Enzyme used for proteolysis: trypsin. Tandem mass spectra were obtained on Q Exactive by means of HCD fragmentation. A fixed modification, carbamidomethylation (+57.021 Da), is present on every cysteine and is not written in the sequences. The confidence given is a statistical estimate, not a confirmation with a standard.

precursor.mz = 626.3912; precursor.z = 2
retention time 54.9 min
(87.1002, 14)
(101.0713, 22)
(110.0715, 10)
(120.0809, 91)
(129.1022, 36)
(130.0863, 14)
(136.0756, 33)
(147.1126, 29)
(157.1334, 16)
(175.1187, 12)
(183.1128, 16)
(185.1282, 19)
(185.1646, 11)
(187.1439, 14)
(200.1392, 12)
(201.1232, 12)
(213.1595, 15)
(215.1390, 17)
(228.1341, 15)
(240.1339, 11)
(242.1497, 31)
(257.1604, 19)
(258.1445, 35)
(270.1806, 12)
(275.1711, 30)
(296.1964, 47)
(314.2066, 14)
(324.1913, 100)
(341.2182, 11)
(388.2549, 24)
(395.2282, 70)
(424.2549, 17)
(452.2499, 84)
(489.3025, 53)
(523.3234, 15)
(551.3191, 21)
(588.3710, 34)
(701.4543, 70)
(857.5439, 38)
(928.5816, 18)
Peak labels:
mz,ion
147.11,y1
275.17,y2
388.25,y3
489.30,y4
588.37,y5
701.45,y6
857.54,y8
928.58,y9
324.19,b3
395.23,b4
452.25,b5
551.32,b6
129.10,y1-H2O
130.09,y1-NH3
257.16,y2-H2O
258.14,y2-NH3
183.11,a2
296.20,a3
424.25,a5
523.32,a6
157.13,int IA-CO
185.13,int IA
185.16,int VI-CO
187.14,int TL-CO
201.12,int VT
213.16,int VI
215.14,int TL
228.13,int AGV
242.15,int LQ
270.18,int GVL
314.21,int LVT
341.22,int VIAG
101.07,imm(Q)
Best hit: (pyro)-QVIAGVLVTLQK [0.99]
PTMs: cyclisation to pyroglutamate on the N-terminus
Monoisotopic mass: 1250.7598 Da
Precursor mass error: +6.4 ppm
Matched intensity: 84%
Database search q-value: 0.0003
Measured neutral mass: 1250.768 Da
Order not fixed by the main ion series: Q1-I3